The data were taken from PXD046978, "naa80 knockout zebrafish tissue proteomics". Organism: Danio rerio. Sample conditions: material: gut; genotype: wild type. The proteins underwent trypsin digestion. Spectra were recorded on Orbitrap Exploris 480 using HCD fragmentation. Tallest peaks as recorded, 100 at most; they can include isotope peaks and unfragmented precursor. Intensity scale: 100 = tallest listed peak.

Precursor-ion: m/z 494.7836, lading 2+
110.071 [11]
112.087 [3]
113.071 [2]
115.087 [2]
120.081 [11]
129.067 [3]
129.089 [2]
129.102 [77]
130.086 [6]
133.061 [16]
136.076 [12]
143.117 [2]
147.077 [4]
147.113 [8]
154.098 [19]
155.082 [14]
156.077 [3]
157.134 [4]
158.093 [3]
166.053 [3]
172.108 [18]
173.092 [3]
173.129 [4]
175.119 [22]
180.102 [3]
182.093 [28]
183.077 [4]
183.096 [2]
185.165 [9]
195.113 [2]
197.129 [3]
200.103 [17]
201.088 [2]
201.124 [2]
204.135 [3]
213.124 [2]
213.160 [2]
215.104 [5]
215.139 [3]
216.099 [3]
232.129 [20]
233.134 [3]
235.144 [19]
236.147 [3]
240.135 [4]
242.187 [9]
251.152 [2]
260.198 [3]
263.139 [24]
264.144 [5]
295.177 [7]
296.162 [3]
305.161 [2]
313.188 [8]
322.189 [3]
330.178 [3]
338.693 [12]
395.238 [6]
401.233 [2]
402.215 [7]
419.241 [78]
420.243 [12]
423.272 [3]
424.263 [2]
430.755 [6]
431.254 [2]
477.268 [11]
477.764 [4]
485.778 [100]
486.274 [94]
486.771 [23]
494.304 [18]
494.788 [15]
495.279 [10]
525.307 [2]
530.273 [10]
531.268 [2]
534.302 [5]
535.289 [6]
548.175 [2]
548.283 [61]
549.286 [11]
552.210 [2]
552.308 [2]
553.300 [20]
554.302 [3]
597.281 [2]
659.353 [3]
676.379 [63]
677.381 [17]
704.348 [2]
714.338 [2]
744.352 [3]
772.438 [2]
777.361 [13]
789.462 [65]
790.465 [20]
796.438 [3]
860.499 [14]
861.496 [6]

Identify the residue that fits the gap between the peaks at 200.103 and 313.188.
The distance between the peaks is 113.085, which fits the residue mass of leucine or isoleucine (L/I), 113.084.

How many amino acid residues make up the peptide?
Length: 8 residues.

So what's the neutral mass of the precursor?
A neutral mass of 987.553 Da follows from (m/z − 1.00728) × 2.

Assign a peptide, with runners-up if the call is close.
#1 QALKEPFR	0.99

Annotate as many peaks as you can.
mz,ion
175.119,y1 +R
322.189,y2 +F
419.241,y3 +P
548.283,y4 +E
676.379,y5 +K
338.693,y5^2
789.462,y6 +L
395.238,y6^2
860.499,y7 +A
430.755,y7^2
200.103,b2 +QA
313.188,b3 +L
158.093,y1-NH3
305.161,y2-NH3
401.233,y3-H2O
402.215,y3-NH3
530.273,y4-H2O
659.353,y5-NH3
330.178,y5-NH3^2
772.438,y6-NH3
182.093,b2-H2O
183.077,b2-NH3
295.177,b3-H2O
296.162,b3-NH3
423.272,b4-H2O
553.300,b5-NH3
796.438,b7-H2O
172.108,a2
485.778,precursor-H2O^2
486.274,precursor-NH3^2
242.187,int LK
112.087,Imm-R-NH3
120.081,Imm-F
183.096,b2-H2O isotope
420.243,y3 isotope
431.254,y7^2 isotope
486.771,precursor-NH3^2 isotope
549.286,y4 isotope
554.302,b5-NH3 isotope
677.381,y5 isotope
790.465,y6 isotope
861.496,y7 isotope

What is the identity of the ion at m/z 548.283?
Assignment for m/z 548.283: y4, i.e. the last 4 residues (EPFR), charge 1+.

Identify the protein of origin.
Ependymin (epdl2, F1R8R9), residues 96 to 103.

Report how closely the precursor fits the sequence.
The m/z should be 494.7824 in theory, so the error is +2.5 ppm.